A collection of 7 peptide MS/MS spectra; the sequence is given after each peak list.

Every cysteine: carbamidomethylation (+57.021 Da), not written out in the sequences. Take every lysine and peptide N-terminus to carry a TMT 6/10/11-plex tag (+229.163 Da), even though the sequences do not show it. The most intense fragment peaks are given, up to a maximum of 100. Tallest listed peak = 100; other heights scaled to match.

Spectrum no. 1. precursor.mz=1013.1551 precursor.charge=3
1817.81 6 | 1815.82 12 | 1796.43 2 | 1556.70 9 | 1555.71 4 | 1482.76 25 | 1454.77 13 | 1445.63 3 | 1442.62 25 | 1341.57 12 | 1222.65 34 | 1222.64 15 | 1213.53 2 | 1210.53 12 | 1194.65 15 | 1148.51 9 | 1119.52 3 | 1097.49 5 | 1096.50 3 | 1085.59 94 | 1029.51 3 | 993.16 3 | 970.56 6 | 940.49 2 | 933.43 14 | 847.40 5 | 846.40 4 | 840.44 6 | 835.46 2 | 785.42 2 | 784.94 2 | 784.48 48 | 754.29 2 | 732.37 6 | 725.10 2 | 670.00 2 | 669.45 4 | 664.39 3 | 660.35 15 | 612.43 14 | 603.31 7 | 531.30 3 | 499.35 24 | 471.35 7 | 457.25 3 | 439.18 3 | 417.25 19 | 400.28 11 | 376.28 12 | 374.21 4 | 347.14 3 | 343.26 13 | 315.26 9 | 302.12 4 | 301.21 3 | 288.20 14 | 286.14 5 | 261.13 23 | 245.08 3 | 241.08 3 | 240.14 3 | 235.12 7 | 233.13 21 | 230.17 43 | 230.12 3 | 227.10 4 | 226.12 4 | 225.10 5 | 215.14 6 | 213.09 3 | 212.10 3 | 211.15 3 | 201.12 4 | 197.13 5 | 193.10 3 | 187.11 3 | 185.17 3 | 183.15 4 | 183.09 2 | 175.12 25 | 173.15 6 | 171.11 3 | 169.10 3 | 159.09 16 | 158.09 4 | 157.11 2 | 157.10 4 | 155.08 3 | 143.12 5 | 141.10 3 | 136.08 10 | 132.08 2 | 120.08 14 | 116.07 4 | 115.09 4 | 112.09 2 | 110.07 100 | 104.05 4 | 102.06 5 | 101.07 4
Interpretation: LGVLGDWDHPYLTMNYSNEADELR
Assignment confidence: 99%
Other possibilities: nothing close
Modifications: only the fixed ones
Matched intensity: 77%
Source protein: Isoleucine--tRNA ligase (ileS, Q0K7A0)
Organism: Cupriavidus necator
Ion assignments:
102.06: Imm-E
104.05: Imm-M
110.07: Imm-H
112.09: Imm-R-NH3
136.08: Imm-Y
143.12: int LG-CO
157.10: int GV
157.11: y1-H2O
158.09: y1-NH3
159.09: Imm-W
171.11: int LG
175.12: y1
197.13: int LT-H2O
215.14: int LT
230.17: whole tag
233.13: int PY-CO
235.12: int HP
245.08: int DE
261.13: int PY
286.14: int LGD
288.20: y2
302.12: int DW
315.26: a1
343.26: b1
347.14: int TMN
374.21: int PYL
400.28: b2
417.25: y3
439.18: int WDH
471.35: a3
499.35: b3
603.31: y5
612.43: b4
660.35: b10++
669.45: b5
784.48: b6
846.40: y7
933.43: y8
970.56: b7
1085.59: b8
1096.50: y9
1194.65: a9
1210.53: y10
1213.53: y20++
1222.64: b9
1341.57: y11
1442.62: y12
1454.77: a11
1482.76: b11
1555.71: y13
1815.82: y15

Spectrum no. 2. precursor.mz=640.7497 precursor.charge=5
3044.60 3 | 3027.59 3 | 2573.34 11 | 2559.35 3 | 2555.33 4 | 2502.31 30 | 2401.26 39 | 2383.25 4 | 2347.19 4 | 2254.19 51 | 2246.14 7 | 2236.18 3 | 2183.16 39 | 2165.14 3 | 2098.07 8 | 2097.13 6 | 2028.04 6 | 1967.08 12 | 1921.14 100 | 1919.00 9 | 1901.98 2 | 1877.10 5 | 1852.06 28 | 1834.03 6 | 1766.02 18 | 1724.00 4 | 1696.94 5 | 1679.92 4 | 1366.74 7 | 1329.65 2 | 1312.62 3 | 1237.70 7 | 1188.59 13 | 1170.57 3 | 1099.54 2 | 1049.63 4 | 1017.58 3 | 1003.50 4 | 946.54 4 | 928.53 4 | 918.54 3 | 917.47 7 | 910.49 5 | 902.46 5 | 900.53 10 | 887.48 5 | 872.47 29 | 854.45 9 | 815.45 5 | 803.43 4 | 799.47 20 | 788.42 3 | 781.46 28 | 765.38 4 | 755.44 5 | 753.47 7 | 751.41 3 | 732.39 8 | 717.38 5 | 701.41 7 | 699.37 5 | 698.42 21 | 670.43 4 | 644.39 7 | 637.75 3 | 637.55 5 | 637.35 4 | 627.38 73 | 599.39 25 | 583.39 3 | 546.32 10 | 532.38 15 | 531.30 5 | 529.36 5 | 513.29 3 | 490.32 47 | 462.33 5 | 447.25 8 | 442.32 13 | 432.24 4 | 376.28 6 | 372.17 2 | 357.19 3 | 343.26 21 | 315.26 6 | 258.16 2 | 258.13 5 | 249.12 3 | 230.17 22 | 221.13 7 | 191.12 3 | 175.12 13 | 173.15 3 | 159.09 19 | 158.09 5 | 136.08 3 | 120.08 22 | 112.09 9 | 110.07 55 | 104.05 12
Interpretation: LFHATFASEDQKEGMAAFVEKR
Assignment confidence: 99%
Other possibilities: nothing close
Modifications: only the fixed ones
Matched intensity: 62%
Source protein: enoyl-CoA hydratase (H16_A3307, Q0K6J5)
Organism: Cupriavidus necator
Ion assignments:
104.05: Imm-M
110.07: Imm-H
112.09: Imm-R-NH3
120.08: Imm-F
158.09: y1-NH3
175.12: y1
221.13: int TF-CO
230.17: whole tag
249.12: int TF
315.26: a1
343.26: b1
462.33: a2
490.32: b2
532.38: y2
599.39: a3
627.38: b3
637.35: precursor-NH3^5
637.55: precursor-NH3^5 isotope
637.75: precursor-NH3^5 2nd isotope
670.43: a4
698.42: b4
699.37: y14+++
781.46: b5-H2O
799.47: b5
918.54: a6
928.53: b6-H2O
946.54: b6
1017.58: b7
1049.63: y7
1237.70: y9
1366.74: y10
1724.00: y11
1834.03: y12-H2O
1852.06: y12
1967.08: y13
2165.14: y15-H2O
2183.16: y15
2236.18: y16-H2O
2254.19: y16
2383.25: y17-H2O
2401.26: y17
2502.31: y18
2555.33: y19-H2O
2573.34: y19

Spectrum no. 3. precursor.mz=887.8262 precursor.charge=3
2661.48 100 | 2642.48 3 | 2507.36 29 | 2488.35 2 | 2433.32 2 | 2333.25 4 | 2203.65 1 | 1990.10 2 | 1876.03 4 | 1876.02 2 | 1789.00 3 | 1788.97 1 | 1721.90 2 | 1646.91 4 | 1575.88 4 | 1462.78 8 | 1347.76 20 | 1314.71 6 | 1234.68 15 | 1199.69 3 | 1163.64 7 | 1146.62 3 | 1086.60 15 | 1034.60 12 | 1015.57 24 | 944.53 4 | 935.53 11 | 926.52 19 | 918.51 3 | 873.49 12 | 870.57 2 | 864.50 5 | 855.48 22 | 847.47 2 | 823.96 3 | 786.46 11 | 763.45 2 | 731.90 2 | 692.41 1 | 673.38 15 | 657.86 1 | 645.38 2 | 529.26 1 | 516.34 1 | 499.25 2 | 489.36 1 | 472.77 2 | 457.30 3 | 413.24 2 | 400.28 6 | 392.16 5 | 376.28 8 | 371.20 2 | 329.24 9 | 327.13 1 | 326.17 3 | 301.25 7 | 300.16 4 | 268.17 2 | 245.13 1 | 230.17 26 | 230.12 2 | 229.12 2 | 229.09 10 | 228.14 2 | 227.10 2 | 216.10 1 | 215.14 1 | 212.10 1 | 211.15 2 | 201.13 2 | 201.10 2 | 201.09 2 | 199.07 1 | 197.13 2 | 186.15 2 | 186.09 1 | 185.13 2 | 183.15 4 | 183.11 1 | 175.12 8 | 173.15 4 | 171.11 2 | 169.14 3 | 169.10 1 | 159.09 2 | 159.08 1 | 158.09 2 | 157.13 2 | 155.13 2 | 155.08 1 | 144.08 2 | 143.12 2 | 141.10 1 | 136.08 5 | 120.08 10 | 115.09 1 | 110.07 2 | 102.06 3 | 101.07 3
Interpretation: VAGSEISAAALDIAEVATACKR
Assignment confidence: 99%
Other possibilities: nothing close
Modifications: only the fixed ones
Matched intensity: 75%
Source protein: NAD-glutamate dehydrogenase (gudB, Q0KBX7)
Organism: Cupriavidus necator
Ion assignments:
102.06: Imm-E
143.12: int VA-CO
157.13: int AL-CO
158.09: y1-NH3
159.08: int SA
171.11: int VA
175.12: y1
183.11: int IS-H2O
185.13: int AL
201.09: int AE
201.13: int IS
212.10: int SAA-H2O
216.10: int AGS
229.12: int LD
230.12: int SAA
230.17: whole tag
300.16: int ALD
301.25: a1
329.24: b1
371.20: int AALD
400.28: b2
413.24: int ALDI
457.30: b3
645.38: a5
673.38: b5
692.41: y3
731.90: y11++
763.45: y4
786.46: b6
823.96: y13++
847.47: y5-NH3
855.48: b7-H2O
864.50: y5
873.49: b7
918.51: y6-NH3
926.52: b8-H2O
935.53: y6
944.53: b8
1015.57: b9
1034.60: y7
1086.60: b10
1146.62: y8-NH3
1163.64: y8
1199.69: b11
1234.68: y9
1314.71: b12
1347.76: y10
1462.78: y11
1575.88: y12
1646.91: y13
1788.97: y15
1876.02: y16
2333.25: y21
2661.48: precursor

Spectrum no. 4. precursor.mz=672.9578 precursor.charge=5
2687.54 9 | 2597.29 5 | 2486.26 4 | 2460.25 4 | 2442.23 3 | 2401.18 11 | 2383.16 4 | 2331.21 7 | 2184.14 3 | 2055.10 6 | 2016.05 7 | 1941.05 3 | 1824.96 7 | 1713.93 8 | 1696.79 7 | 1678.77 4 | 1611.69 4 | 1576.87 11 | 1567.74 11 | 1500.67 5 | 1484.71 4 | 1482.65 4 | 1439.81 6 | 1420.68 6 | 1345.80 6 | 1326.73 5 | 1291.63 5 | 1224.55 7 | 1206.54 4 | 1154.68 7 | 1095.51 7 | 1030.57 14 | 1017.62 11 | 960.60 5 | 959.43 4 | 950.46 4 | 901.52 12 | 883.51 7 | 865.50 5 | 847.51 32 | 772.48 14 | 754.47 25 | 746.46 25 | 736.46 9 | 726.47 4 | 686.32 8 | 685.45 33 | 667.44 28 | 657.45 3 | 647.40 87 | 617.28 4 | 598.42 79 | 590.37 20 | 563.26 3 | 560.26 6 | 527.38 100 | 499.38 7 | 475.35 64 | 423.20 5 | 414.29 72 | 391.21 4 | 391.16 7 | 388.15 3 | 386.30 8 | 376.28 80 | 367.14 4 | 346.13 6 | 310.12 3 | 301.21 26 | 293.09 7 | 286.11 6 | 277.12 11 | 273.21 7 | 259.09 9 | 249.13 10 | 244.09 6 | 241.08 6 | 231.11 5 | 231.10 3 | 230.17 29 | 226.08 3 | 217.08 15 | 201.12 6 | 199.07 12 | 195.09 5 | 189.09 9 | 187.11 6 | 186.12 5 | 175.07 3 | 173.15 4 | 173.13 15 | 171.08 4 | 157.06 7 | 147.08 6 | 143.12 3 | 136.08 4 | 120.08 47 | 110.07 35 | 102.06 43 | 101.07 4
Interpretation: ALLASSEEFENVQHHLGDHGITVGDVK
Assignment confidence: 99%
Other possibilities: nothing close
Modifications: only the fixed ones
Matched intensity: 86%
Source protein: Dihydrolipoyl dehydrogenase (odhL, P52992)
Organism: Cupriavidus necator
Ion assignments:
101.07: Imm-Q
102.06: Imm-E
110.07: Imm-H
120.08: Imm-F
147.08: int SS-CO
157.06: int SS-H2O
173.13: int TV-CO
175.07: int SS
189.09: int SE-CO
195.09: int HG
199.07: int SE-H2O
201.12: int TV
217.08: int SE
226.08: int EN-H2O
230.17: whole tag
231.10: int EE-CO
241.08: int EE-H2O
244.09: int EN
249.13: int EF-CO
259.09: int EE
273.21: a1
277.12: int EF
301.21: b1
310.12: int GDH
346.13: int SEE
367.14: int GDHG
376.28: y1
386.30: a2
391.16: int FEN
414.29: b2
423.20: int HLGD
475.35: y2
499.38: a3
527.38: b3
590.37: y3
598.42: b4
647.40: y4
657.45: a5
667.44: b5-H2O
685.45: b5
746.46: y5
754.47: b6-H2O
772.48: b6
847.51: y6
883.51: b7-H2O
901.52: b7
960.60: y7
1017.62: y8
1030.57: b8
1154.68: y9
1326.73: y11
1439.81: y12
1576.87: y13
1713.93: y14
1824.96: y15-NH3
1941.05: y16
2055.10: y17
2184.14: y18
2331.21: y19
2383.16: b20-H2O
2401.18: b20
2442.23: y20-H2O
2460.25: y20
2597.29: b22-H2O

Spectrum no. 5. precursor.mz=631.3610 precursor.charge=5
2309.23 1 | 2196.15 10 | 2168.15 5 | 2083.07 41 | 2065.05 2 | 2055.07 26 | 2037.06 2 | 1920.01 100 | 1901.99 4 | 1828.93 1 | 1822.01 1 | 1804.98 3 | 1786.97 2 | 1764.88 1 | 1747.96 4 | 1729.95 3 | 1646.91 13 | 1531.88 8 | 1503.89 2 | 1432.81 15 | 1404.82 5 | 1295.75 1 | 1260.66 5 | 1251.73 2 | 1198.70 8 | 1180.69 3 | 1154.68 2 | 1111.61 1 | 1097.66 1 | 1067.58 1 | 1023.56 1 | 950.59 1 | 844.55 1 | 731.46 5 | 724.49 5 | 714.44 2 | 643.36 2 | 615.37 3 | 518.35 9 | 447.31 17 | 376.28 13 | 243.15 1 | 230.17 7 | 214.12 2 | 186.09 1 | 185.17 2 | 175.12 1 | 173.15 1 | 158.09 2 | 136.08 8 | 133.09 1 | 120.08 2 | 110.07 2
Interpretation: HKPEFTPHVDTGDYIIIVNAAK
Assignment confidence: 99%
Other possibilities: nothing close
Modifications: only the fixed ones
Matched intensity: 93%
Source protein: Large ribosomal subunit protein uL13 (rplM, Q0KED9)
Organism: Cupriavidus necator
Ion assignments:
110.07: Imm-H
120.08: Imm-F
136.08: Imm-Y
158.09: int NA-CO
186.09: int NA
214.12: int VN
230.17: whole tag
376.28: y1
447.31: y2
518.35: y3
615.37: y4-NH3
714.44: y5-NH3
724.49: b2
731.46: y5
844.55: y6
950.59: b4
1097.66: b5
1180.69: b6-H2O
1198.70: b6
1295.75: b7
1404.82: a8
1432.81: b8
1503.89: a9
1531.88: b9
1646.91: b10
1729.95: b11-H2O
1747.96: b11
1786.97: b12-H2O
1804.98: b12
1901.99: b13-H2O
1920.01: b13
2055.07: a14
2065.05: b14-H2O
2083.07: b14
2168.15: a15
2196.15: b15
2309.23: b16

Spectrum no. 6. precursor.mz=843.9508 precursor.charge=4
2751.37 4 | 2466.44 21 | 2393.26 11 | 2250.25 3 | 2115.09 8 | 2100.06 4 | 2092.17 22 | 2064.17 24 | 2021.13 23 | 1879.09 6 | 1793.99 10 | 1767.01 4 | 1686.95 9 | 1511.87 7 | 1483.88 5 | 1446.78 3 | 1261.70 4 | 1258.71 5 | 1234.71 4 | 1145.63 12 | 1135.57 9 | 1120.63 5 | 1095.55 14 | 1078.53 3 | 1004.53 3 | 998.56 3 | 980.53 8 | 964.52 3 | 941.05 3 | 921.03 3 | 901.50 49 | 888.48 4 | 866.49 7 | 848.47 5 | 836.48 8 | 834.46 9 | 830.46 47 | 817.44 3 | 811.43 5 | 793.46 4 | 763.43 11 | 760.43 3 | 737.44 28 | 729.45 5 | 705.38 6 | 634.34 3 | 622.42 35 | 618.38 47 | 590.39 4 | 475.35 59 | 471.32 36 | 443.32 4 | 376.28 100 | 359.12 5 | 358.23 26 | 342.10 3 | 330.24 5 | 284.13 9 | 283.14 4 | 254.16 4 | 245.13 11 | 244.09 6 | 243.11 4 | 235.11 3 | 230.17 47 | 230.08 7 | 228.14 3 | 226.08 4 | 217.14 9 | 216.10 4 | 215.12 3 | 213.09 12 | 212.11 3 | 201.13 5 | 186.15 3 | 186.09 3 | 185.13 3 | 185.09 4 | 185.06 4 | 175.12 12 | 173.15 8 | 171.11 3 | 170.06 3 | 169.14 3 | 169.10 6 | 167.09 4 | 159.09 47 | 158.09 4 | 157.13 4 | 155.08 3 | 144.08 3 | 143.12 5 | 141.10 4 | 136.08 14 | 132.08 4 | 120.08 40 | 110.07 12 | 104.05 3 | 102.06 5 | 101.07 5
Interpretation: QIFPDAPFIPRPGQINAWDNEDFVK
Assignment confidence: 99%
Other possibilities: nothing close
Modifications: only the fixed ones
Matched intensity: 77%
Source protein: Hydrolase (H16_A0619, Q0KE04)
Organism: Cupriavidus necator
Ion assignments:
101.07: Imm-Q
102.06: Imm-E
120.08: Imm-F
141.10: int AP-CO
155.08: int PG
158.09: int GQ-CO
159.09: Imm-W
169.10: int AP
185.09: int PD-CO
186.09: int GQ
213.09: int PD
216.10: int NE-CO
217.14: int FP-CO
226.08: int NE-H2O
228.14: int IN
230.08: int DN
230.17: whole tag
244.09: int NE
245.13: int FP
254.16: int PR
283.14: int PGQ
284.13: int PDA
330.24: a1
358.23: b1
359.12: int DNE
376.28: y1
443.32: a2
471.32: b2
475.35: y2
590.39: a3
618.38: b3
622.42: y3
737.44: y4
830.46: b5
848.47: y5-H2O
866.49: y5
901.50: b6
980.53: y6
998.56: b7
1078.53: y7-NH3
1095.55: y7
1145.63: b8
1258.71: b9
1483.88: a11
1511.87: b11
1793.99: b14
2021.13: b16
2064.17: a17
2092.17: b17
2115.09: y16
2393.26: b19
2751.37: b22

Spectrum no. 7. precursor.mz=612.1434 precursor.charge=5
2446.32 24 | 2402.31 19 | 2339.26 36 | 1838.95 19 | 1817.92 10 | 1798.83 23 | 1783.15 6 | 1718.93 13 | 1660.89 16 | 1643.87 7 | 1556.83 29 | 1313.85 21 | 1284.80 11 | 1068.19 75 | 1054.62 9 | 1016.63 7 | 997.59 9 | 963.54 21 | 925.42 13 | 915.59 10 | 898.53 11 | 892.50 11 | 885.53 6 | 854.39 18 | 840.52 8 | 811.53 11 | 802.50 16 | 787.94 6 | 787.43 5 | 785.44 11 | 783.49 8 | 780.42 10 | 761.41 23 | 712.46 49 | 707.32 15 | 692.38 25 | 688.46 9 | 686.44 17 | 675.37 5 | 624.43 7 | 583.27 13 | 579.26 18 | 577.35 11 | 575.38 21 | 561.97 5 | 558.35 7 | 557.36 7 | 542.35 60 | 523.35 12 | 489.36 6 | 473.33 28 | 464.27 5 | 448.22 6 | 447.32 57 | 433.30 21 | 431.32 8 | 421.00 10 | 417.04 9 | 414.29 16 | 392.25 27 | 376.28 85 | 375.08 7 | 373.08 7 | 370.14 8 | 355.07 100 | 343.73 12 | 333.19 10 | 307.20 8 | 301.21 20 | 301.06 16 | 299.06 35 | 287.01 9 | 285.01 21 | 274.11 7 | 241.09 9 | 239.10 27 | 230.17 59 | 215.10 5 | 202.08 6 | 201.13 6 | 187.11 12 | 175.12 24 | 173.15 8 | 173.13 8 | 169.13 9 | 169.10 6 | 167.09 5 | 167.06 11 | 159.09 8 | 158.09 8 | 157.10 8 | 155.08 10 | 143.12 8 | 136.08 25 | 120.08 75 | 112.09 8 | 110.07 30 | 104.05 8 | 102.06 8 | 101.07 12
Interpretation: ALQAVVGGSADVVSGAYEHTINLQAK
Assignment confidence: 99%
Other possibilities: nothing close
Modifications: only the fixed ones
Matched intensity: 34%
Source protein: ABC-type transporter, periplasmic component (H16_A2383, Q0K943)
Organism: Cupriavidus necator
Ion assignments:
101.07: Imm-Q
102.06: Imm-E
110.07: Imm-H
136.08: Imm-Y
202.08: int GGS
230.17: whole tag
274.11: int SAD
301.21: b1
376.28: y1
414.29: b2
447.32: y2
542.35: b3
557.36: y3-H2O
558.35: y3-NH3
575.38: y3
577.35: y8++
688.46: y4
712.46: b5
787.43: y12++
787.94: y12++ isotope
802.50: y5
811.53: b6
915.59: y6
1016.63: y7
1556.83: y12-NH3
1643.87: y13-NH3
1660.89: y13

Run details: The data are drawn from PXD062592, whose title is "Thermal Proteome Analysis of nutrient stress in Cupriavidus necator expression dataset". The sample is from Cupriavidus necator H16. The enzyme used for digestion was trypsin. Note that the instrument was Q Exactive. Peaks come from MaxQuant's processed lists, in which most multiply charged fragments are given as 1+.